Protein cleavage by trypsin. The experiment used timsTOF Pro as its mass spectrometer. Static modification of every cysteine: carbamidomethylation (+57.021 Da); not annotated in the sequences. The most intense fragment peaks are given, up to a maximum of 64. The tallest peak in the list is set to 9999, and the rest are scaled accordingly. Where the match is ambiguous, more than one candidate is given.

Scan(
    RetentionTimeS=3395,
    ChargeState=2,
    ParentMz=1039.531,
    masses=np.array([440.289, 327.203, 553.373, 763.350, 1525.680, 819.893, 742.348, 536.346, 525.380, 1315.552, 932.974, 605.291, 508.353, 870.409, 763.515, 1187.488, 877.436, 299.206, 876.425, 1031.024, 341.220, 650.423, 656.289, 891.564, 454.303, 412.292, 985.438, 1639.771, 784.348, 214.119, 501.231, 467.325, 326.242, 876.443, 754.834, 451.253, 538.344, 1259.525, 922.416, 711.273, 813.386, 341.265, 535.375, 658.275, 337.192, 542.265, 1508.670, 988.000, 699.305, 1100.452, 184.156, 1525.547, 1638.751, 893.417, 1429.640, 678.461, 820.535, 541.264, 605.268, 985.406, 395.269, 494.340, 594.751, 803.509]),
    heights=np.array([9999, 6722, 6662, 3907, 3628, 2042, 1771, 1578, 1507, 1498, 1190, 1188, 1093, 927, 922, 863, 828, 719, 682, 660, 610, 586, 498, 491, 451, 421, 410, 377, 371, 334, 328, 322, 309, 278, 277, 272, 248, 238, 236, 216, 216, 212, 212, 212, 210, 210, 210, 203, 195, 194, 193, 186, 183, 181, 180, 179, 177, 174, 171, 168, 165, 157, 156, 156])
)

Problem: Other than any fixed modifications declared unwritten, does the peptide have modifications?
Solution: The answer is no.

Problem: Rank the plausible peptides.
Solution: NVLLLPIGASDDGAHSQNEK, high

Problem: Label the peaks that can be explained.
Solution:
605.291: y5
742.348: y6
813.386: y7
870.409: y8
985.438: y9
1100.452: y10
1187.488: y11
1315.552: y13
658.275: y13 2+
1525.680: y15
763.350: y15 2+
1638.751: y16
819.893: y16 2+
876.425: y17 2+
932.974: y18 2+
214.119: b2
327.203: b3
440.289: b4
553.373: b5
650.423: b6
763.515: b7
820.535: b8
891.564: b9
501.231: y4-NH3
1508.670: y15-NH3
754.834: y15-NH3 2+
536.346: b5-NH3
803.509: b8-NH3
299.206: a3
412.292: a4
525.380: a5
1031.024: precursor-NH3 2+
326.242: internal-VLL
541.264: internal-PIGASD

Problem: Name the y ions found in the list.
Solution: y5, y6, y7, y8, y9, y10, y11, y13, y15, y16, y17 and y18.

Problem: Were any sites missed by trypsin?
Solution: No.

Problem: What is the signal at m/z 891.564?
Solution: The identity of the m/z 891.564 peak is b9: the first 9 residues (NVLLLPIGA), charge 1+.

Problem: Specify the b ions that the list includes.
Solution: b2, b3, b4, b5, b6, b7, b8 and b9.